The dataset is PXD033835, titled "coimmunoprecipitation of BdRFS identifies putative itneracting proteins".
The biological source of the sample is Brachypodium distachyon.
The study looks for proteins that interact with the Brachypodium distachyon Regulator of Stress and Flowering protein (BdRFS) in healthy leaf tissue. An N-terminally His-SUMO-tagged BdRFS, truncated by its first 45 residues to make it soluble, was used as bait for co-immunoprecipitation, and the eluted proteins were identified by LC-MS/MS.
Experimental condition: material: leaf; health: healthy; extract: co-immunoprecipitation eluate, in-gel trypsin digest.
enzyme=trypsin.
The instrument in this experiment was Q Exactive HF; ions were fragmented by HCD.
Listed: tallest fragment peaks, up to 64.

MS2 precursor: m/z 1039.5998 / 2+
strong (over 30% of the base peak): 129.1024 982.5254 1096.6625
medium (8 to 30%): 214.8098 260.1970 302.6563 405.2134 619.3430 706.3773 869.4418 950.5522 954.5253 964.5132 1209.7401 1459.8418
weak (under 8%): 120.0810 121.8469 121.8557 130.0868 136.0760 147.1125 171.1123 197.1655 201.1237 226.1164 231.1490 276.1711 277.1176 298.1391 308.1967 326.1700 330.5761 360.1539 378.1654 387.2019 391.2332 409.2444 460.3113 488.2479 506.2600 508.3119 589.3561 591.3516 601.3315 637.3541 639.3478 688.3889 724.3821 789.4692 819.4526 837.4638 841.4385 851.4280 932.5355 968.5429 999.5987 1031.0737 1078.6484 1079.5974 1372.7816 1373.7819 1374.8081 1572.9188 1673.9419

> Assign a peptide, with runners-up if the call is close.
KFETLSYLPPLTVESLLK
Probability correct: 99%

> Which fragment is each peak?
147.1125 → y1
260.1970 → y2
460.3113 → y4
589.3561 → y5
789.4692 → y7
999.5987 → y9
1096.6625 → y10
1209.7401 → y11
1459.8418 → y13
1572.9188 → y14
276.1711 → b2
405.2134 → b3
506.2600 → b4
619.3430 → b5
706.3773 → b6
869.4418 → b7
982.5254 → b8
129.1024 → y1-H2O
130.0868 → y1-NH3
1078.6484 → y10-H2O
387.2019 → b3-H2O
488.2479 → b4-H2O
601.3315 → b5-H2O
851.4280 → b7-H2O
964.5132 → b8-H2O
591.3516 → a5
954.5253 → a8
1031.0737 → precursor-NH3^2
201.1237 → internal LS
277.1176 → internal FE
308.1967 → internal LPP
360.1539 → internal FET-H2O
378.1654 → internal FET
409.2444 → internal PPLT
508.3119 → internal PPLTV
637.3541 → internal PPLTVE
120.0810 → immonium F
136.0760 → immonium Y

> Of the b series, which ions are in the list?
b2, b3, b4, b5, b6, b7 and b8.

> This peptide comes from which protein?
Ribulose bisphosphate carboxylase small subunit, chloroplastic (LOC100845819, I1I3X4), residues 58 to 75; it is shared, with other genes numbering 1.

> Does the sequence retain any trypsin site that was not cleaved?
No cut occurred after K1, so the count is 1.